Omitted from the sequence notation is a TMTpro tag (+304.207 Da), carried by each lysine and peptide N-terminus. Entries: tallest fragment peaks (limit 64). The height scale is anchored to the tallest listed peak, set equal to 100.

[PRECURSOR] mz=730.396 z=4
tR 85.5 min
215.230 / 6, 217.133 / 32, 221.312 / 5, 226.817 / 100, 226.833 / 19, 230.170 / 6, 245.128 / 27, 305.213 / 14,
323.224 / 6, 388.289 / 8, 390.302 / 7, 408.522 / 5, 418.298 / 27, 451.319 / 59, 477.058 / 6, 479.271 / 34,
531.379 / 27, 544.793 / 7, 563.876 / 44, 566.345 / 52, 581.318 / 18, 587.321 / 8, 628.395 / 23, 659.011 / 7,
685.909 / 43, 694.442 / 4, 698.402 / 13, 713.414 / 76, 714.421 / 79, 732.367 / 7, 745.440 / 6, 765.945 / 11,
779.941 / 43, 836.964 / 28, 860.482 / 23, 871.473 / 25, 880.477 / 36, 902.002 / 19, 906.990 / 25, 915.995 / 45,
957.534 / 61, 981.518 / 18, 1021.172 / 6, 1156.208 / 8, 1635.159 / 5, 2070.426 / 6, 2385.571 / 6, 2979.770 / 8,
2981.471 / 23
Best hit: LLYKEDGMNSAMPFFDK (very high)
Modifications: only the fixed ones
Intensity explained: 73%
Bond coverage: 16 of 16
Taxon: Bdellovibrio bacteriovorus
Order not fixed by the main ion series: none
Peak assignments: 714.421 [b7++] | 713.414 [y3] | 957.534 [y5] | 451.319 [y1] | 566.345 [y2] | 915.995 [b11++] | 563.876 [b4++] | 685.909 [b6++] | 779.941 [b8++] | 880.477 [b10++] | 479.271 [y5++] | 217.133 [int PF-CO] | 836.964 [b9++] | 245.128 [int PF] | 418.298 [b1] | 531.379 [b2] | 906.990 [b11-H2O++] | 871.473 [b10-H2O++] | 860.482 [y4] | 628.395 [b5++] | 981.518 [b12++] | 305.213 [cleaved tag] | 390.302 [a1] | 544.793 [y6++] | 694.442 [b3]

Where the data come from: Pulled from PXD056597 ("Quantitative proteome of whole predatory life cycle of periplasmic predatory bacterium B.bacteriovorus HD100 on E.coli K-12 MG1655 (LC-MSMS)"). The specimen is from Bdellovibrio bacteriovorus HD100. Conditions of this sample: strain: HD100 and K-12 MG1655; material: cell pellet; genotype: wild type; medium: Ca/HEPES buffer. Digestion: trypsin. The instrument was Orbitrap Fusion Lumos.